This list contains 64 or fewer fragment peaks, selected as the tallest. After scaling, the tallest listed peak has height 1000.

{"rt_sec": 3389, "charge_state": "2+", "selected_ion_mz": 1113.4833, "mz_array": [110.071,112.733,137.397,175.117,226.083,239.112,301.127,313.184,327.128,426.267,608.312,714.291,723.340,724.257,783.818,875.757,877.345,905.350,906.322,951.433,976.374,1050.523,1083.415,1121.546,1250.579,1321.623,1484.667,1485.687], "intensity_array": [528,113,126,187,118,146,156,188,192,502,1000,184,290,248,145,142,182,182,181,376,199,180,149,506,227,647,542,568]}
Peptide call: MENETHYAEAVIDN(deam)GAFGTR
P(correct): 0.90
Modifications: deamidation on N14
Molecular formula: C94H140N26O35S
Monoisotopic mass: 2224.9695 Da
Mass error: -7.8 ppm
Matched intensity: 68%
Bonds covered: 9 of 19
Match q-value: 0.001
Precursor neutral mass: 2224.952 Da
Order not fixed by the main ion series: M1-H6, I12-D13, G15-T19
Identified fragments:
175.12	y1
608.31	y6
723.34	y7
951.43	y9
1050.52	y10
1121.55	y11
1250.58	y12
1321.62	y13
1484.67	y14
905.35	b7
976.37	b8
724.26	b6-H2O
877.35	a7
239.11	TH internal
301.13	HY internal
110.07	immonium H

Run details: The sample is from Streptomyces coelicolor A3(2). Sample details: strain: A3(2); material: 70S ribosome fraction; genotype: wild type; treatment: untreated. Proteins were cut into peptides with trypsin. MS/MS on Q Exactive, fragmentation by HCD.